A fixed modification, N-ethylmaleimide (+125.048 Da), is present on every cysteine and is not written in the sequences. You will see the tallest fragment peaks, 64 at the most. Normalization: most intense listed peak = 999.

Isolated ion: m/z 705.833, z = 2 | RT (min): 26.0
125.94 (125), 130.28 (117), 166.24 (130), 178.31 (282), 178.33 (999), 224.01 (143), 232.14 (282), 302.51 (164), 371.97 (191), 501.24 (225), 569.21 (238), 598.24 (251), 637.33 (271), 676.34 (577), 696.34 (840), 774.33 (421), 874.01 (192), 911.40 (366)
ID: LSDALHGTDGPDGR
Match confidence: highly likely, 90%
Modified residues: none
Chemical formula: C57H91N19O23
Theoretical neutral mass: 1409.6535 Da
Share of listed intensity explained: 37%
Bonds covered: 4 of 13
Neutral mass: 1409.651 Da
Residues the ladder does not order: L1-L5, G7-D9, G10-D12, G13-R14
Fragment assignments: b7-H2O+ = 676.34; y8+ = 774.33; y9+ = 911.40; y2+ = 232.14; b6+ = 637.33; y5+ = 501.24

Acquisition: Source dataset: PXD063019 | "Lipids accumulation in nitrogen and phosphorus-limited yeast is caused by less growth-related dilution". Organisms in this study: Yarrowia lipolytica and Rhodotorula toruloides. Sample details: strain: IFO0880; material: cells; method: label-free data-dependent acquisition, Orbitrap Fusion Lumos. The proteins underwent trypsin digestion. The data were collected using HCD fragmentation.